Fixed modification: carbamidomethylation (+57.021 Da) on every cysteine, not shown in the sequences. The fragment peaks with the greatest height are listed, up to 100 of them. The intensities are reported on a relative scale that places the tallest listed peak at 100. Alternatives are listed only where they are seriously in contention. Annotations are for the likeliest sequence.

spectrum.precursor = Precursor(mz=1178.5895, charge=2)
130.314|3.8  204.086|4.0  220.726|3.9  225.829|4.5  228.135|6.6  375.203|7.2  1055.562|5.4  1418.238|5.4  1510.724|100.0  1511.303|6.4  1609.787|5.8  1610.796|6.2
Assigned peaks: {"y9": 1055.562, "y13": 1510.724, "y14 +V": 1609.787, "b2 +VQ": 228.135, "b3 +F": 375.203, "y14 13C": 1610.796}
Match: VQFMLQVPQDDITSSTLMFR
Chance of being right: 90%
Error: +1.8 ppm | Backbone bonds with an ion: 5 of 19 | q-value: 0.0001 | Source protein: Outer envelope pore protein 37, chloroplastic (LOC101254189, A0A3Q7FY64) | Location: 313-332 | Protein's organism: Solanum lycopersicum | Residues whose order the peaks leave open: V1-Q2, M4-Q6, P8-D11, I12-R20

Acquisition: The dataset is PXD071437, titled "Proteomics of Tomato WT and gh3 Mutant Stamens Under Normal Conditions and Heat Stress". This sample is of Solanum lycopersicum origin. Recorded for this sample: strain: Micro-Tom; material: stamens from 10 mm floral buds. The peptides result from digestion with trypsin. Data acquired on Q Exactive.